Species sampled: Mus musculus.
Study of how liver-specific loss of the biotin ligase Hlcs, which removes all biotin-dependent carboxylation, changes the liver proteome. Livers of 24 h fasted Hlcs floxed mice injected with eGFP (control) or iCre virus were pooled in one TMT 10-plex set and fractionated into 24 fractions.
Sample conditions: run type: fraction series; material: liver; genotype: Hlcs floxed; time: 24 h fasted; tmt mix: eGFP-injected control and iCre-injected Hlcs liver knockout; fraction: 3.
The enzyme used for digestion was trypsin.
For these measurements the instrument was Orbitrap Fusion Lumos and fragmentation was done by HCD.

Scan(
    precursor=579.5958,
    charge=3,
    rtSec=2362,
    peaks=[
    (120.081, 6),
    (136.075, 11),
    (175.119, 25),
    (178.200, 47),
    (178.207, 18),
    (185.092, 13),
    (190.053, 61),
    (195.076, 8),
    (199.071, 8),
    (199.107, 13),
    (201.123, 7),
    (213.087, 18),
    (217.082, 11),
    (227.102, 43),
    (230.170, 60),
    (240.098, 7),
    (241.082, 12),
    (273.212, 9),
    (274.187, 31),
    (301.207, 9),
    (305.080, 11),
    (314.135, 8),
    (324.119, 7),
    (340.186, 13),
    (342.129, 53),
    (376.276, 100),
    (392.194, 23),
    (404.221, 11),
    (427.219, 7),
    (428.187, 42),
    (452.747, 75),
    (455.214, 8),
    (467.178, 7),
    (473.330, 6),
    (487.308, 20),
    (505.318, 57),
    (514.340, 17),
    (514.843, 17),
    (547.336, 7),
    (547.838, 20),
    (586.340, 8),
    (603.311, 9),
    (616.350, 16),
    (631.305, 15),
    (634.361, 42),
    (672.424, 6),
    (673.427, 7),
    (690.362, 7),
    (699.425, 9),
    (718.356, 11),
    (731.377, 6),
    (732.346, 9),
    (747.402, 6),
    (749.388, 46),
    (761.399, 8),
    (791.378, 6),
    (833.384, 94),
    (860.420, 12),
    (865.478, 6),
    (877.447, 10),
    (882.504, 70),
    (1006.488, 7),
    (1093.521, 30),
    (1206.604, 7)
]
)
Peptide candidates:
  [Acetyl]-M[Oxidation]DPEISEQDEEK[TMT6plex] (very high)
Monoisotopic mass: 1735.7661 Da | Precursor error: -0.3 ppm | Matched intensity: 43% | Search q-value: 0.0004 | Protein's organism: Mus musculus
Ion assignments:
  190.053 b1+
  230.170 whole tag
  241.082 b2-CH4SO+
  305.080 b2+
  324.119 internal DPE-H2O
  340.186 internal PEI
  342.129 internal DPE
  376.276 y1+
  427.219 internal PEIS
  455.214 internal DPEI
  467.178 b4-CH4SO+
  487.308 y2-H2O+
  505.318 y2+
  616.350 y3-H2O+
  634.361 y3+
  731.377 y4-H2O+
  749.388 y4+
  860.420 y5-NH3+
  877.447 y5+
  1006.488 y6+
  1093.521 y7+
  1206.604 y8+